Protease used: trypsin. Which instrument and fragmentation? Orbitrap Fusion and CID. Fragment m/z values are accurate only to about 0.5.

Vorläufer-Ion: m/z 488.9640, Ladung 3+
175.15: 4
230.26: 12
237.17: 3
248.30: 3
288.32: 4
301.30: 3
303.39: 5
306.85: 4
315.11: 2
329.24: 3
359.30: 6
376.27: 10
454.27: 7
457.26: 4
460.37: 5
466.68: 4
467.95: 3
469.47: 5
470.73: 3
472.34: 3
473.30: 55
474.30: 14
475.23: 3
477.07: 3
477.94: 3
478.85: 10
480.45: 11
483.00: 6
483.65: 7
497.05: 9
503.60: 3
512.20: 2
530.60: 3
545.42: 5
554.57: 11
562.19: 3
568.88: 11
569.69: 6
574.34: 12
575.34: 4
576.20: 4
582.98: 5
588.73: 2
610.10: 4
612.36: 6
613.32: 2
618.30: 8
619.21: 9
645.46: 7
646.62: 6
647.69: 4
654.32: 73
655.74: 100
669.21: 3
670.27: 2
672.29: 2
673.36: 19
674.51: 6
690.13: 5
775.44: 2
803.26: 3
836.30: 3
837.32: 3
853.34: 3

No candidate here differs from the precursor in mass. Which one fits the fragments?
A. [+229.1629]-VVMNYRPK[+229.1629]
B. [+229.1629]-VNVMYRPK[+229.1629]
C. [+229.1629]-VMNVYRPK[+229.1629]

Final answer: C, [+229.1629]-VMNVYRPK[+229.1629]. A count of matched b and y ions gives 11 for A, 11 for B and 13 for C.

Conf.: near certain
Annotation:
y2	473.30
b4	673.36
y2 M+1	474.30
b3	574.34
y7^2	568.88
y1	376.27
b6^2	497.05
b4 M+1	674.51
b2	460.37
b3 M+1	575.34
b1	329.24
b5	836.30